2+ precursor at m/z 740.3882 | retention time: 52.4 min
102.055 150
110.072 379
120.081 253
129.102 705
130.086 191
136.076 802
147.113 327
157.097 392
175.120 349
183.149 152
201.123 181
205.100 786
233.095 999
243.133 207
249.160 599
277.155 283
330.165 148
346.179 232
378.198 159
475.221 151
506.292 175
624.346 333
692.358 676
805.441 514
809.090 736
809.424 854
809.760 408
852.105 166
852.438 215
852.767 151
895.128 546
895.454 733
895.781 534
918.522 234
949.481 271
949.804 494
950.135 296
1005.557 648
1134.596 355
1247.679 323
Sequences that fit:
* TMLESLIADKSGSK (0.99)
Chemical formula: C62H110N16O23S
Calculated monoisotopic mass: 1478.7650 Da
Error: -2.2 ppm
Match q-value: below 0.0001
Neutral mass: 1478.762 Da
Fragment matches: 147.113 -> y(1), 378.198 -> y(4), 506.292 -> y(5), 692.358 -> y(7), 805.441 -> y(8), 918.522 -> y(9), 1005.557 -> y(10), 1134.596 -> y(11), 1247.679 -> y(12), 624.346 -> y(12) 2+, 233.095 -> b(2), 346.179 -> b(3), 475.221 -> b(4), 129.102 -> y(1)-H2O, 130.086 -> y(1)-NH3, 205.100 -> a(2), 330.165 -> int. LES, 102.055 -> immonium E

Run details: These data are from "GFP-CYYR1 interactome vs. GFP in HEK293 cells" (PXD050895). In terms of species, the sample is from Homo sapiens. Experimental condition: strain: HEK293; material: cell lysate; extract: GFP-Trap affinity pull-down. The proteins underwent trypsin digestion. Mass spectrometer: Q Exactive HF-X. Fragmentation method: HCD.